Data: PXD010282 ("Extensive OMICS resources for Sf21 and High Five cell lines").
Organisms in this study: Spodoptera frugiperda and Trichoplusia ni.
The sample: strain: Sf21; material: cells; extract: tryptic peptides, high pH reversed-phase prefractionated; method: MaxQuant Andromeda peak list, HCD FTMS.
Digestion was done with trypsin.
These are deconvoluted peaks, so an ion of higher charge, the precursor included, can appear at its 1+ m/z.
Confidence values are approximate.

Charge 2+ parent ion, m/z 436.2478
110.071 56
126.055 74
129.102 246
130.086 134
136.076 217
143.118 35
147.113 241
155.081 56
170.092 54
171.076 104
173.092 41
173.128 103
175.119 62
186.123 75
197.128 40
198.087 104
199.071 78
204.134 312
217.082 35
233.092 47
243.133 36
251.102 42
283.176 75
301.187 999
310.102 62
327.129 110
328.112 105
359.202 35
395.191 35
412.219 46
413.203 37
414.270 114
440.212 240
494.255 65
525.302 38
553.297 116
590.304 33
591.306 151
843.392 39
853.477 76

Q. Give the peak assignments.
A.
129.102  y1-H2O
130.086  y1-NH3
147.113  y1
155.081  int(PG)
186.123  y2-H2O
198.087  b2-H2O
199.071  b2-NH3
204.134  y2
217.082  int(SE)
243.133  int(EL)
283.176  y3-H2O
301.187  y3
327.129  b3-H2O
328.112  b3-NH3
414.270  y4
440.212  b4-H2O
553.297  b5-H2O

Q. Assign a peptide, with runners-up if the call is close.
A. QSELLPGK
Probability correct: 0.99

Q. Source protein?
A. 2-oxoglutarate and iron-dependent oxygenase domain-containing protein 3 (LOC118274049, A0A2H1W8T1, Spodoptera frugiperda), residues 73 to 80; it is shared, with other genes numbering 1.

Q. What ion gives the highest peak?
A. Identity of m/z 301.187: y3 - the last 3 residues (PGK), charge 1+.

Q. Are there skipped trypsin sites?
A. No, none.